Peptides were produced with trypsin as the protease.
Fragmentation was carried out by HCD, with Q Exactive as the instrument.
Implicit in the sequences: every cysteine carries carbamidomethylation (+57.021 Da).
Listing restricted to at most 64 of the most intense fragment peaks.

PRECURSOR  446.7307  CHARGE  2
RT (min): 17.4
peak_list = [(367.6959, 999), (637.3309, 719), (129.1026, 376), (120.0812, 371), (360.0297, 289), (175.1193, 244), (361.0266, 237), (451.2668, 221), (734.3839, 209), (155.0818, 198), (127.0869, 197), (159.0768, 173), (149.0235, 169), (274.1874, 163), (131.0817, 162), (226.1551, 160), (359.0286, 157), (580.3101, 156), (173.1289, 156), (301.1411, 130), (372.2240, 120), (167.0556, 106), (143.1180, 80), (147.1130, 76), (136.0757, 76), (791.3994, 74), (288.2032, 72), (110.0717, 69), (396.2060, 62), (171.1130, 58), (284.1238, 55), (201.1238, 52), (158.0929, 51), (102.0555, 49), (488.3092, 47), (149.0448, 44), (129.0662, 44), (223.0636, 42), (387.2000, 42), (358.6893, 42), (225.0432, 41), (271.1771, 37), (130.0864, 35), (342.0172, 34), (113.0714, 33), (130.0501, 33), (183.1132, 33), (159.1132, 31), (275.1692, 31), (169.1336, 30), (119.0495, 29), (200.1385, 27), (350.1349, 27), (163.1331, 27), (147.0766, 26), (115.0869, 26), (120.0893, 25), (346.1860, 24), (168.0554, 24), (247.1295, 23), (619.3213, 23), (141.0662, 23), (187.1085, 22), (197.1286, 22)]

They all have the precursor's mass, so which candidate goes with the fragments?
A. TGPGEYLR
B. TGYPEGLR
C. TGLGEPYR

A

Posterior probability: 99%
Marked peaks: 102.0555: imm E | 127.0869: internal GP-CO | 131.0817: a2 | 136.0757: imm Y | 141.0662: b2-H2O | 155.0818: internal GP | 158.0929: y1-NH3 | 159.0768: b2 | 175.1193: y1 | 271.1771: y2-NH3 | 284.1238: internal PGE | 288.2032: y2 | 350.1349: internal GEY | 358.6893: y6-H2O²⁺ | 367.6959: y6²⁺ | 387.2000: y7-H2O²⁺ | 396.2060: y7²⁺ | 451.2668: y3 | 580.3101: y4 | 619.3213: y5-H2O | 637.3309: y5 | 734.3839: y6 | 791.3994: y7